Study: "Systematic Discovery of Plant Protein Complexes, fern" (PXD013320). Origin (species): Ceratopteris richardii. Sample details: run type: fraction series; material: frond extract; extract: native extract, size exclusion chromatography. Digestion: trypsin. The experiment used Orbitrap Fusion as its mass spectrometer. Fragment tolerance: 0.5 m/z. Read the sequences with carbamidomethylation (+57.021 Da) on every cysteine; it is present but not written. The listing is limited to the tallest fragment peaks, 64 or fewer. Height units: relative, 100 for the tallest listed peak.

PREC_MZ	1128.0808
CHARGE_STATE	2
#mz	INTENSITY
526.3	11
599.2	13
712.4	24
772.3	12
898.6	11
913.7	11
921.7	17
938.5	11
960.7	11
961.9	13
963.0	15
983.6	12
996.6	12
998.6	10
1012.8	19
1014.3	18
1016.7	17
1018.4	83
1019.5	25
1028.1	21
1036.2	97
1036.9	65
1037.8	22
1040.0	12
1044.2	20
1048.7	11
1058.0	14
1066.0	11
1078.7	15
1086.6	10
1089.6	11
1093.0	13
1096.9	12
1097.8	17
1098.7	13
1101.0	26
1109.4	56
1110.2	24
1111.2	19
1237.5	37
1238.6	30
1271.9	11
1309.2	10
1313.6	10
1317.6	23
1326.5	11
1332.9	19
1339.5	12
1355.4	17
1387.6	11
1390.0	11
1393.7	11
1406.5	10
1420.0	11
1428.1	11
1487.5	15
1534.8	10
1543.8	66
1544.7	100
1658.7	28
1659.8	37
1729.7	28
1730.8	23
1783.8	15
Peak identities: 1018.4 is y9 | 1317.6 is y12 +GEL | 1543.8 is y14 +PE | 772.3 is y14^2 | 1658.7 is y15 +D | 1729.7 is y16 +A | 526.3 is b5 | 712.4 is b7 +AD | 938.5 is b9 +PE | 1237.5 is b12 +GEL | 1387.6 is b14-H2O | 1019.5 is y9+i | 1238.6 is b12+i | 1730.8 is y16+i
Plausible peptides: {"LDALIADPEGELPAETFNALR": 0.90}
Modifications: none
Formula: C100H159N25O34
Precursor error: -0.5 ppm
Cleavages seen: 5 of 20
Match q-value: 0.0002
Source protein: L-ascorbate peroxidase (KP509_30G012400, A0A8T2R1X7)
Protein positions: 234-254
Organism: Ceratopteris richardii
Measured neutral mass: 2254.147 Da